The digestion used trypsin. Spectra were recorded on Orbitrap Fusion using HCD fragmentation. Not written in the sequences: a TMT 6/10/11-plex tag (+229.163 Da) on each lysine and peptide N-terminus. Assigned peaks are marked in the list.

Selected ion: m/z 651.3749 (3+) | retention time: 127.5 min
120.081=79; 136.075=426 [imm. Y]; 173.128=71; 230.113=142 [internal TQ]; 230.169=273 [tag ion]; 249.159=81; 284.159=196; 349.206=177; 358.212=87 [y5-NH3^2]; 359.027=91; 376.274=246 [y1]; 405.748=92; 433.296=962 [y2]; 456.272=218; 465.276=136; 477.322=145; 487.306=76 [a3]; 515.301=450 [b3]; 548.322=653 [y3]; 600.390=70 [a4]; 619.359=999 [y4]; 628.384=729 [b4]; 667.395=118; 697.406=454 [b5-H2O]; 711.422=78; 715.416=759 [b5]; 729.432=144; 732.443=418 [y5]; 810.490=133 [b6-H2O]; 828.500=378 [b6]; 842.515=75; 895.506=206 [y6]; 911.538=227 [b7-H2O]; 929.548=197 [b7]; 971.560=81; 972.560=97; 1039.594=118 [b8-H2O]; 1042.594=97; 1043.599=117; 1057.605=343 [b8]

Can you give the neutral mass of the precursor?
1951.103 Da = 3 × (m/z − 1.00728).

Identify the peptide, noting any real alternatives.
DGLISLTQYLADGK
Estimated confidence: very high

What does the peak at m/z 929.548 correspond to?
Peak m/z 929.548 -> b7: the first 7 residues (DGLISLT), charge 1+.

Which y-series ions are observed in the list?
y1, y2, y3, y4, y5 and y6.